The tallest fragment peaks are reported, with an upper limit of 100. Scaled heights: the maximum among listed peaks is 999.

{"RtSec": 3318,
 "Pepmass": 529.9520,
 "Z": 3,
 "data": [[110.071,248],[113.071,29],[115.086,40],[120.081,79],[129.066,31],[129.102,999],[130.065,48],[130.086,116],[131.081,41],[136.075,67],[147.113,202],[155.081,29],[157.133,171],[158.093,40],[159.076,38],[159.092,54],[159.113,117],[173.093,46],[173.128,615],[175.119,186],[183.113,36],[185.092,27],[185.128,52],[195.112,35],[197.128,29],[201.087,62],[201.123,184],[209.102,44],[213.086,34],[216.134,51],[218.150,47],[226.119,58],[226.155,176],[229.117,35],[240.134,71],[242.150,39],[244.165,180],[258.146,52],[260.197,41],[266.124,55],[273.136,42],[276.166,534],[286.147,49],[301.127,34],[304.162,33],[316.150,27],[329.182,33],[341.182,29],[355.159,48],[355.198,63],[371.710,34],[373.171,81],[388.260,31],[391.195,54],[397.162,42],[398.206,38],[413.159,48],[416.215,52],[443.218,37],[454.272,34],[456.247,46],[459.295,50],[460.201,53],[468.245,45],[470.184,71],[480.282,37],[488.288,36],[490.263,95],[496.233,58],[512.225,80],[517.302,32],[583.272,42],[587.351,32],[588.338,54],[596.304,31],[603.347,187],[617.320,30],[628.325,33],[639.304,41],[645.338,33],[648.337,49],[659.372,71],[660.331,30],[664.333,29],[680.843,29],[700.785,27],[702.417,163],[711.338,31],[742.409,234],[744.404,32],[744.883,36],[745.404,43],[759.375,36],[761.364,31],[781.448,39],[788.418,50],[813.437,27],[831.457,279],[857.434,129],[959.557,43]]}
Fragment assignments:
147.11 y1
218.15 y2
459.30 y4
588.34 y5
659.37 y6
788.42 y7
680.84 y11²⁺
744.88 y12²⁺
129.10 y1-H2O
130.09 y1-NH3
201.12 y2-NH3
329.18 y3-NH3
159.09 imm. W
Best candidate: VKKEWEEAELQAK [90%]
PTMs: none | Elemental formula: C71H114N18O23 | Theoretical neutral mass: 1586.8304 Da | Precursor mass error: +2.4 ppm | Matched intensity: 23% | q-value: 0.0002 | Observed mass: 1586.834 Da
Probable second peptide in the scan: ASKEDPKEVLVDTR/3 at m/z 529.62, with b2 159.08, y1 175.12, y2 276.17, y3 391.20, b4 416.22, y4 490.26, y5 603.35, y6 702.42, y7 831.46, y8 959.56

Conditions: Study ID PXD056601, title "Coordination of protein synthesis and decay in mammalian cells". The analysed material came from Mus musculus. The peptides come from proteins digested with trypsin. Run on Orbitrap Exploris 480, fragmented with HCD.